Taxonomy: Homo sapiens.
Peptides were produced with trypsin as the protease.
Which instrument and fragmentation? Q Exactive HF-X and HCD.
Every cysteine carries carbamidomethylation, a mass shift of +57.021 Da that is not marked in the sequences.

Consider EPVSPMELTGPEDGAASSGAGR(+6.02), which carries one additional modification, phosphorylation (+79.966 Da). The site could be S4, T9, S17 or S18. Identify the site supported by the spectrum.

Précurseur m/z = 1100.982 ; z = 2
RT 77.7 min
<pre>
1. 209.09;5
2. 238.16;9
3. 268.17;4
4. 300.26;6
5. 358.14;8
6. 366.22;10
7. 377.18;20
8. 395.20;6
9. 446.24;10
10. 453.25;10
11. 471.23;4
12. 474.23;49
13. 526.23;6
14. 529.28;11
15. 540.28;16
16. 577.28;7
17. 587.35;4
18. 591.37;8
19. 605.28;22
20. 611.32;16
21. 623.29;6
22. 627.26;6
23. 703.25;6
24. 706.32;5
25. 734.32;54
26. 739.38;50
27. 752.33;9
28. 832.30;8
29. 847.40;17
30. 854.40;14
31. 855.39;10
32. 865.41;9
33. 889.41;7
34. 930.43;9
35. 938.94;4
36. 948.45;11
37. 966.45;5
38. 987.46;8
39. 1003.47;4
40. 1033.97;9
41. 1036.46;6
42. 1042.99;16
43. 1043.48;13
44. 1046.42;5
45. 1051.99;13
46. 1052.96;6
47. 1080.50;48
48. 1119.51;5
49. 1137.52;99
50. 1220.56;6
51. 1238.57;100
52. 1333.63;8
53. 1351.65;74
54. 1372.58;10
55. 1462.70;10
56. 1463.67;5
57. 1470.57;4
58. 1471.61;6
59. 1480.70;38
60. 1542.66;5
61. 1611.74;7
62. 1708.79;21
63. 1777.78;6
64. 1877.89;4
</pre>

Evidence: y14 at 1238.57, y15 at 1351.65 and y16 at 1480.70. Fits S4. Does not fit T9. S4, not S17, is consistent with y13 at 1137.52, y14 at 1238.57 and y15 at 1351.65. Ion(s) y13 at 1137.52, y14 at 1238.57 and y15 at 1351.65: match for S4, no match for S18. EPVS(+79.97)PMELTGPEDGAASSGAGR(+6.02), with S4 as the site.

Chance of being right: 99%
Fragment assignments:
- 1238.57: y14
- 1137.52: y13
- 1351.65: y15
- 739.38: y9
- 1080.50: y12
- 1480.70: y16
- 1708.79: y18
- 611.32: y7
- 540.28: y6
- 854.40: y10
- 1051.99: prec-98^2+
- 453.25: y5
- 366.22: y4
- 1462.70: y16-18
- 238.16: y2
- 865.41: b8-98
- 752.33: b7-98
- 832.30: b7-18
- 358.14: internal PME
- 987.46: y21-98^2+
- 889.41: y19-98^2+
- 1611.74: y17
- 703.25: b6-18
- 1220.56: y14-18
- 623.29: b6-98
- 1036.46: y21^2+
- 395.20: b4-98
- 209.09: b2-18
- 1119.51: y13-18
- 1463.67: y16-17
- 1046.42: b9-18
- 966.45: b9-98
- 471.23: internal PMEL
- 938.94: y20-98^2+